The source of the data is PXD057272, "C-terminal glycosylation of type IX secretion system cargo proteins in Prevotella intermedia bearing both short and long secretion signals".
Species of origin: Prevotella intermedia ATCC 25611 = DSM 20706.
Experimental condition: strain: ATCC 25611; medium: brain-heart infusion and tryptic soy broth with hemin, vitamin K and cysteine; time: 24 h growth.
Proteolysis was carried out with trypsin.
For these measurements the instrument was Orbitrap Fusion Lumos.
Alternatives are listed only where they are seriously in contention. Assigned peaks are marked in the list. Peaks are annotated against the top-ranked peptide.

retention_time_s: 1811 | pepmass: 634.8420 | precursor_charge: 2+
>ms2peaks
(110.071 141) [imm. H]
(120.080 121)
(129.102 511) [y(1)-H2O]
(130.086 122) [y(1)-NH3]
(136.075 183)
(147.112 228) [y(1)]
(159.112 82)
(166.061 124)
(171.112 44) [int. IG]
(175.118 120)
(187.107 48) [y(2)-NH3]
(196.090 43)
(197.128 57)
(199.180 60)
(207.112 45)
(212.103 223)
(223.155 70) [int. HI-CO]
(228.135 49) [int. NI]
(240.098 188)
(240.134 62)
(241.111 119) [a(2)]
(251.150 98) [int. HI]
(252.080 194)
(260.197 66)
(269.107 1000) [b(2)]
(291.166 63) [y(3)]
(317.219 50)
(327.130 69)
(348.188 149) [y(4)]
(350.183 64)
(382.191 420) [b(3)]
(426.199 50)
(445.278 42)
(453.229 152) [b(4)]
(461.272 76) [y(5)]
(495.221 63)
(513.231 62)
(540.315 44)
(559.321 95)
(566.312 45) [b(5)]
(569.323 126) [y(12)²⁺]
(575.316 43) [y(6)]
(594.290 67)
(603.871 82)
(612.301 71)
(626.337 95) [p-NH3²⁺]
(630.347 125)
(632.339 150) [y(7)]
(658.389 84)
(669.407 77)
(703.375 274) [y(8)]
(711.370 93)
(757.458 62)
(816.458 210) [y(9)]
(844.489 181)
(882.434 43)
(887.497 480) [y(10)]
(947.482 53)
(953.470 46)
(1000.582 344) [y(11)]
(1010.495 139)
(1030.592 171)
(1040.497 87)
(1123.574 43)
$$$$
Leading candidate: MHIAIAGNIGSGK
Match confidence: very strong
Mods: none
Elemental formula: C54H93N17O16S
Mass error: -1.0 ppm
Share of listed intensity explained: 59%
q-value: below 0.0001
Residues whose order the peaks leave open: S11-G12